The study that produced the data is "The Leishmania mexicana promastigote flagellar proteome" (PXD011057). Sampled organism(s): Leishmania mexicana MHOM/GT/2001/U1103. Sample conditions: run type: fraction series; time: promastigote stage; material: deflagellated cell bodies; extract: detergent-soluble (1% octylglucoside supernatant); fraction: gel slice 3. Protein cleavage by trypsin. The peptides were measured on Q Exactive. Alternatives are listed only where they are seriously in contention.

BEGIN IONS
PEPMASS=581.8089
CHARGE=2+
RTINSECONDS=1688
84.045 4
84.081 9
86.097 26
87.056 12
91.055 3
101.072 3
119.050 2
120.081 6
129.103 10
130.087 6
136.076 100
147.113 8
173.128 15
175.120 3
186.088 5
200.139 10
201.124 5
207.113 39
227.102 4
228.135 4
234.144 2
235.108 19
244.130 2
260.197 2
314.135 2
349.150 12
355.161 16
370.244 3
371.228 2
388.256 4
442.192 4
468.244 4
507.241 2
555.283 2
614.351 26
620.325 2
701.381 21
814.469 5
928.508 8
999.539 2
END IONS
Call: YANLSPEQLK
Reliability: 0.99
Lower-ranked matches: none found
Formula: C52H83N13O17
Theoretical neutral mass: 1161.6030 Da
Mass error: +0.2 ppm
Bonds covered: 8 of 9
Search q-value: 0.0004
Source protein: NAD-specific glutamate dehydrogenase (LMXM_15_1010, E9AQA0)
Organism: Leishmania mexicana
Stretches of unproven order: P6-E7
Peak annotations: 84.045 [imm E-H2O] | 84.081 [imm K-NH3] | 86.097 [imm L/I] | 87.056 [imm N] | 101.072 [imm Q] | 129.103 [y1-H2O] | 130.087 [y1-NH3] | 136.076 [imm Y] | 147.113 [y1] | 173.128 [internal-LS-CO] | 186.088 [internal-AN] | 200.139 [internal-NL-CO] | 201.124 [internal-LS] | 207.113 [a2] | 227.102 [internal-PE] | 228.135 [internal-NL] | 235.108 [b2] | 260.197 [y2] | 314.135 [internal-SPE] | 349.150 [b3] | 355.161 [internal-PEQ] | 370.244 [y3-H2O] | 371.228 [y3-NH3] | 388.256 [y3] | 442.192 [internal-SPEQ] | 468.244 [internal-PEQL] | 614.351 [y5] | 701.381 [y6] | 814.469 [y7] | 928.508 [y8] | 999.539 [y9]